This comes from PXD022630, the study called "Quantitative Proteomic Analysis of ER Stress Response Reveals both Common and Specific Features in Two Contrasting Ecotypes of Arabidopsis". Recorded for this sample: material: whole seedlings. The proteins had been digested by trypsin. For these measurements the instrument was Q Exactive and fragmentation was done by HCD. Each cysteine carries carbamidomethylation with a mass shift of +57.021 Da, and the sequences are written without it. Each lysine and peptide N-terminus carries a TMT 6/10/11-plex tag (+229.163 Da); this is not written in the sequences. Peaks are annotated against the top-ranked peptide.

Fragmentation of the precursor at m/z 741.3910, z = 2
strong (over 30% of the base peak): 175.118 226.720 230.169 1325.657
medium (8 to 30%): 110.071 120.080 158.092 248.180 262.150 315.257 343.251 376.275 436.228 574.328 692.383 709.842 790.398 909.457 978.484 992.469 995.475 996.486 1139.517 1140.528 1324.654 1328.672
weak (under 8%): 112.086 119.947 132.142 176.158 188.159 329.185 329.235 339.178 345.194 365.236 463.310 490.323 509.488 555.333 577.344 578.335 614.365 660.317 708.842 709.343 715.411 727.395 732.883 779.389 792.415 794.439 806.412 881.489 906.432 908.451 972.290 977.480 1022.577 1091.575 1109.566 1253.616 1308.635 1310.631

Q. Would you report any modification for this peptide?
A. No modification to report.

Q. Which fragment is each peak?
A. tag ion = 230.169, y_1 = 175.118, b_1 = 343.251, y_7 = 790.398, a_1 = 315.257, b_4 = 692.383, Imm-F = 120.080, y_1-NH3 = 158.092, y_9 = 992.469, y_5 = 574.328, y_10 = 1139.517, b_7 = 995.475, b_6 = 908.451, b_2 = 490.323, b_5 = 779.389, precursor-NH3++ = 732.883, internal SIQ = 329.185, b_7-H2O = 977.480, b_3 = 577.344, Imm-R-NH3 = 112.086

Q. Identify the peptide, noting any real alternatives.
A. LFSDSESIQAR
ID confidence: confident, 99%

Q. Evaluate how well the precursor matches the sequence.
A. theoretical_mz=741.3935; error=-3.4 ppm.